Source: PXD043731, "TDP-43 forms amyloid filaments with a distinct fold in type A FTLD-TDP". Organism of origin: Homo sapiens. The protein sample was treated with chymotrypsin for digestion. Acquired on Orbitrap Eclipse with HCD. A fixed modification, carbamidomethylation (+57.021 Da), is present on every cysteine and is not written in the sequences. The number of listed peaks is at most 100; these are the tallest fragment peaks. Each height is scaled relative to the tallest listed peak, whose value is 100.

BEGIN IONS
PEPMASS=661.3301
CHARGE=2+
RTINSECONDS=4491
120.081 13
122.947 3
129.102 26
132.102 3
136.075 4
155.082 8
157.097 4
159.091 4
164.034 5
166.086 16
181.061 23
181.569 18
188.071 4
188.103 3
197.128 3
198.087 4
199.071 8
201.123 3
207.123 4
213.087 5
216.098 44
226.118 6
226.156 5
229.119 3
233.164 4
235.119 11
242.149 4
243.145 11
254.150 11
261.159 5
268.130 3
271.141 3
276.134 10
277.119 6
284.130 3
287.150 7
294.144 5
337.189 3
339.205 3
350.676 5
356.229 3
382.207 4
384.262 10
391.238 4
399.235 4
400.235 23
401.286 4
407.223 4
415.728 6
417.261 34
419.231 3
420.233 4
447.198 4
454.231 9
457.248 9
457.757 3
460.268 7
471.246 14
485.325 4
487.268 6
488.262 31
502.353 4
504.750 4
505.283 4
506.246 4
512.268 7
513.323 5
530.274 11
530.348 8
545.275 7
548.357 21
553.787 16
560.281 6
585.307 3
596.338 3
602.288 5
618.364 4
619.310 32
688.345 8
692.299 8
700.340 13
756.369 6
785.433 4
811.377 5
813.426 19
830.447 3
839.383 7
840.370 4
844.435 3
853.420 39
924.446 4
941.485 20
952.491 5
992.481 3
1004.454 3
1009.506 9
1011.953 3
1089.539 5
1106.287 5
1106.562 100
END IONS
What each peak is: 166.086: y1, 294.144: y2, 619.310: y5, 756.369: y6, 853.420: y7, 952.491: y8, 1009.506: y9, 1106.562: y10, 553.787: y10²⁺, 216.098: b2, 276.134: y2-H2O, 277.119: y2-NH3, 602.288: y5-NH3, 992.481: y9-NH3, 1089.539: y10-NH3, 545.275: y10-NH3²⁺, 198.087: b2-H2O, 199.071: b2-NH3, 506.246: b10-NH3²⁺, 188.103: a2, 254.150: int(PGV), 382.207: int(QPGV), 447.198: int(PHPD), 454.231: int(PDIQ), 488.262: int(PGVPH), 560.281: int(PHPDI), 688.345: int(PHPDIQ), 120.081: imm(F)
Proposed peptide: SQPGVPHPDIQF
Reliability: almost certain
Theoretical neutral mass: 1320.6463 Da
Explained intensity: 45%
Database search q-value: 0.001
Peptide ends: one end was not made by the enzyme